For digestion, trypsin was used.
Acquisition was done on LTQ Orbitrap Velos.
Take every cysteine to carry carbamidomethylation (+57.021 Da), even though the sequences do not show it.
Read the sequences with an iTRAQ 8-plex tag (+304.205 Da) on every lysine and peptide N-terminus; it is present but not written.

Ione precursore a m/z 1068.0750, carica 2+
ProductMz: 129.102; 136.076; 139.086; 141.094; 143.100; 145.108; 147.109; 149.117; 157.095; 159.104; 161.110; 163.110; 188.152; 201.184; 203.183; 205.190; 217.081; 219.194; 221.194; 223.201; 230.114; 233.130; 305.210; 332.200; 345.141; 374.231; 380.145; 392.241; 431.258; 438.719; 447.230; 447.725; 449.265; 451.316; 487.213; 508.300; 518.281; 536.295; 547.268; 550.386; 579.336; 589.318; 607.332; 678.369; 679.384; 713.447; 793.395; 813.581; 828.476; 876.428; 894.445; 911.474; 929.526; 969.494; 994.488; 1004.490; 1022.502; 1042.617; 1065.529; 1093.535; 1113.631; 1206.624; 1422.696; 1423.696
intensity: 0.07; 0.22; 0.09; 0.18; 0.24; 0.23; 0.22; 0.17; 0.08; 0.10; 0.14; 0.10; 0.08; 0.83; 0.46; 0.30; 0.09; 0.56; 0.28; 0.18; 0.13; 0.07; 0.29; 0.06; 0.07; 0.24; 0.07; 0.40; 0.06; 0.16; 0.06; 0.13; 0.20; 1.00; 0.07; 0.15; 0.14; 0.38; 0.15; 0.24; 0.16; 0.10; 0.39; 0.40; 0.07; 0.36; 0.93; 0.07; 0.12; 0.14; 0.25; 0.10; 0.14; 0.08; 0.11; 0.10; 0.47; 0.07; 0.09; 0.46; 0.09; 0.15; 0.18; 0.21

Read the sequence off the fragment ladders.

The precursor at m/z 1068.0750 with charge 2+ has a neutral mass of 2134.135 Da.

In the y series, reading runs from the C-terminus and begins at water plus a proton (19.018):
y1 451.316: +432.298 = K(+304.21)
y2 550.386: +99.070 = V
y3 713.447: +163.061 = Y
y4 828.476: +115.029 = D
y5 929.526: +101.050 = T
y7 1113.631: +184.105 = perhaps A + L/I (order unknown)
The last y ion falls 1021.51 short of MH+, which corresponds to a stretch of undetermined residues

Stepping through the b ions from the N-terminus, beginning from a proton (1.007):
b1 392.241: +391.234 = S with the terminal +304.21
b2 449.265: +57.024 = G
b3 536.295: +87.030 = S
b4 607.332: +71.037 = A
b5 678.369: +71.037 = A
b6 793.395: +115.026 = D
b7 894.445: +101.050 = T
b8 1022.502: +128.057 = Q
b9 1093.535: +71.033 = A
b10 1206.624: +113.089 = L/I
b12 1422.696: +216.072 = perhaps D + T, or E + S (order unknown)
Between the last b ion and the whole peptide (MH+ - H2O): 694.44 = a stretch of undetermined residues

Peptide: SGSAADTQALTDYVK | calculated mass: 2134.137 Da. The masses do not tell L from I, so that choice is not read from the ladders.

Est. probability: 0.99
Peaks accounted for: Imm-Y at 136.076, int(DT) at 217.081, int(TQ) at 230.114, tag ion at 305.210, int(DTQ) at 345.141, int(TDY) at 380.145, b1 at 392.241, b2-H2O at 431.258, b2 at 449.265, y1 at 451.316, a3 at 508.300, b3-H2O at 518.281, b3 at 536.295, y2 at 550.386, a4 at 579.336, b4-H2O at 589.318, b4 at 607.332, b5 at 678.369, y3 at 713.447, b6 at 793.395, y4 at 828.476, b7-H2O at 876.428, b7 at 894.445, y5 at 929.526, b8-H2O at 1004.490, b8 at 1022.502, b9 at 1093.535, y7 at 1113.631, b10 at 1206.624, b12 at 1422.696, b12 isotope at 1423.696